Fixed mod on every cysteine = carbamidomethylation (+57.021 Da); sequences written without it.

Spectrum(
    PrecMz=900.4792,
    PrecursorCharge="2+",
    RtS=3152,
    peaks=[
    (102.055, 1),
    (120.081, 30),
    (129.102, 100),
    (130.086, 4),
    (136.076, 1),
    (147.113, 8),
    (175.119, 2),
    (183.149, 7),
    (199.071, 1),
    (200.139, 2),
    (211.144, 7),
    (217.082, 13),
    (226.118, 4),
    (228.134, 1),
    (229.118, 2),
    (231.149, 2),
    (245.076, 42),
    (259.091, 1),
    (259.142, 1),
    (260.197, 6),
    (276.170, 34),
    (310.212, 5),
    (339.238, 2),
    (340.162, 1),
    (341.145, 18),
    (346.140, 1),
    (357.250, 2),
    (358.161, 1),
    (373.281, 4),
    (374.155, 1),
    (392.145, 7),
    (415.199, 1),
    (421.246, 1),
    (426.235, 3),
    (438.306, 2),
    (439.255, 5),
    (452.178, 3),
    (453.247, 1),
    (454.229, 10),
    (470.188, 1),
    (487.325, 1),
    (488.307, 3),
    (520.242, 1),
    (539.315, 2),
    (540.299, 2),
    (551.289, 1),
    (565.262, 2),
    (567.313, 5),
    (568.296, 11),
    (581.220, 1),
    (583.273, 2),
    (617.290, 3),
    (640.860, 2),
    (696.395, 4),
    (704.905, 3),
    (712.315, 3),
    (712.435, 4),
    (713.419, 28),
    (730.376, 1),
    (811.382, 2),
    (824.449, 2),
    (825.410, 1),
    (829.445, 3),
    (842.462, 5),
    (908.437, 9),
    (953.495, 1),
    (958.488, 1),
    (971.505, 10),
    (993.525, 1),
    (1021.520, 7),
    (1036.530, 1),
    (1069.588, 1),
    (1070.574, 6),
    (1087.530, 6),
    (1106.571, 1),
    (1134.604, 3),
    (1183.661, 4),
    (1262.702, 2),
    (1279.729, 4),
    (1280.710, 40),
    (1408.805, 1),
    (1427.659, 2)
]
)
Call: DEFKPLVEEPQN(+0.98)LIK
Match confidence: 75%
Could also be: DEFKPLVEEPQ(+0.98)NLIK (25%)
Localization is not certain.
Protein's organism: Homo sapiens
Precursor neutral mass: 1798.944 Da
Peak annotations (first sequence):
y1	147.113
y2	260.197
y3	373.281
y4	488.307
y6	713.419
y7	842.462
y8	971.505
y9	1070.574
y10	1183.661
y11	1280.710
y11^2+	640.860
y12	1408.805
y12^2+	704.905
b2	245.076
b3	392.145
b4	520.242
b5	617.290
b6	730.376
b7	829.445
b8	958.488
b9	1087.530
b12	1427.659
y1-H2O	129.102
y1-NH3	130.086
y6-NH3	696.395
y7-H2O	824.449
y8-H2O	953.495
y11-H2O	1262.702
a2	217.082
internal PL-CO	183.149
internal PL	211.144
internal PQ	226.118
internal VE	229.118
internal EE	259.091
internal FK	276.170
internal PLV	310.212
internal KPL	339.238
internal PQN(+0.98)	341.145
internal VEE	358.161
internal KPLV	438.306
internal PLVE	439.255
internal PQN(+0.98)L	454.229
internal EPQN(+0.98)	470.188
internal PQN(+0.98)LI	567.313
internal PLVEE	568.296
immonium E	102.055
immonium F	120.081

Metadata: This one is from Homo sapiens. Recorded for this sample: clinical group: histologically normal; time: adult; material: lung; extract: basic reversed-phase peptide fractionation; method: basic reversed-phase fractionation, LTQ Orbitrap Velos; fraction: 07. The peptide ions were fragmented by HCD.